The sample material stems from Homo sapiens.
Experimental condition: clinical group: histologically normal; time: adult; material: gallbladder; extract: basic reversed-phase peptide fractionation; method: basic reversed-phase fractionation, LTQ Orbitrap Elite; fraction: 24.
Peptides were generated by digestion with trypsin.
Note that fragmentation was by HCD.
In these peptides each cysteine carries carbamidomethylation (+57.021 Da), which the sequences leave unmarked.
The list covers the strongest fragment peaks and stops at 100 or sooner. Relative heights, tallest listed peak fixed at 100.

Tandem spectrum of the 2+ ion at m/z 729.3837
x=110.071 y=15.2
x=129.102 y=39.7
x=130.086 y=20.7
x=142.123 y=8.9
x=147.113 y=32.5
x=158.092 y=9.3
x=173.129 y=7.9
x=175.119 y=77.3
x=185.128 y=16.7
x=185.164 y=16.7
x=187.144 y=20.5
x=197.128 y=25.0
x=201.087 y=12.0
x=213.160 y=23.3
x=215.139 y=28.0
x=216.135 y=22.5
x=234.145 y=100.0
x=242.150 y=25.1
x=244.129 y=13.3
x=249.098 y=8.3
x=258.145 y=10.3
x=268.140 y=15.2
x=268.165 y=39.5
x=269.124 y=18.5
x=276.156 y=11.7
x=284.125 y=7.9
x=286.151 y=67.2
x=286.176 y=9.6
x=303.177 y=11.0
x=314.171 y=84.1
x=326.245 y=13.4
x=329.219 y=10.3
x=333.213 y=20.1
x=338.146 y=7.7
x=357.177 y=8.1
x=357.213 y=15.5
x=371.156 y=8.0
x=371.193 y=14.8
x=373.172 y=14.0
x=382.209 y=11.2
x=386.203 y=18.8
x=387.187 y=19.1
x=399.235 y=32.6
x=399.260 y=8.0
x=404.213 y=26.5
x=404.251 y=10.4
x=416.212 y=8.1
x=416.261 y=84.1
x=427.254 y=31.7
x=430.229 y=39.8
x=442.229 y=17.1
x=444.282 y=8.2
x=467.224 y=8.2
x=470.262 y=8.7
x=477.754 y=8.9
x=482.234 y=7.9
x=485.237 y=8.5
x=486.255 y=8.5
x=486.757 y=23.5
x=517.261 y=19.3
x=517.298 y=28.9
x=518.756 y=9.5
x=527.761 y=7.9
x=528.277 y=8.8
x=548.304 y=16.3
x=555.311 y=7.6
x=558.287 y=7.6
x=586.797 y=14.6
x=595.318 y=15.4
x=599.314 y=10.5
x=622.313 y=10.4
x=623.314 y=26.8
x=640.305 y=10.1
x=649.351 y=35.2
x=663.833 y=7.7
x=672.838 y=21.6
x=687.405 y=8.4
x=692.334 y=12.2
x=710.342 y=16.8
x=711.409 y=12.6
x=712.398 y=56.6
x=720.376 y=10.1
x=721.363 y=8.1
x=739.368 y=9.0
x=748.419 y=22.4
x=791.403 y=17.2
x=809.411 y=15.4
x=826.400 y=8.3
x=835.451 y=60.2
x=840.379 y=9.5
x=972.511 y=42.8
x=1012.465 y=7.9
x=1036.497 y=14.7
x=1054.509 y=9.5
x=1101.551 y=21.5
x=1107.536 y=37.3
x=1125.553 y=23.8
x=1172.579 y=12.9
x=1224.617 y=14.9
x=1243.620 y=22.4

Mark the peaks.
- y1 +K, 147.113
- y2 +S, 234.145
- y3 +V, 333.213
- y4 +A, 404.251
- y6 +GS, 548.304
- y7 +T, 649.351
- y8 +V, 748.419
- y9 +S, 835.451
- y10 +H, 972.511
- y10 2+, 486.757
- y11 +Q[+0.9840], 1101.551
- y12 +A, 1172.579
- y12 2+, 586.797
- y13 +A, 1243.620
- y13 2+, 622.313
- y14 2+ +T, 672.838
- b2 +IT, 215.139
- b3 +A, 286.176
- b4 +A, 357.213
- b5 +Q[+0.9840], 486.255
- b6 +H, 623.314
- b7 +S, 710.342
- b8 +V, 809.411
- b11 +TGS, 1054.509
- b11 2+, 527.761
- b12 +A, 1125.553
- b13 +V, 1224.617
- y1-H2O, 129.102
- y1-NH3, 130.086
- y2-H2O, 216.135
- y10-H2O 2+, 477.754
- y14-H2O 2+, 663.833
- b2-H2O, 197.128
- b3-H2O, 268.165
- b7-H2O, 692.334
- b8-H2O, 791.403
- b11-H2O, 1036.497
- b11-H2O 2+, 518.756
- b12-H2O, 1107.536
- a2, 187.144
- a4, 329.219
- a6, 595.318
- p-H2O 2+, 720.376
- AQ[+0.9840] internal, 201.087
- TAA internal, 244.129
- VTG internal, 258.145
- AQ[+0.9840]H internal, 338.146
- TAAQ[+0.9840] internal, 373.172
- imm(H), 110.071

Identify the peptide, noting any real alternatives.
ITAAQ[+0.9840]HSVTGSAVSK 0.99

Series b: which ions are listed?
b2, b3, b4, b5, b6, b7, b8, b11, b12 and b13.

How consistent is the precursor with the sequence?
Theoretical m/z = 729.3834, thus error = +0.5 ppm.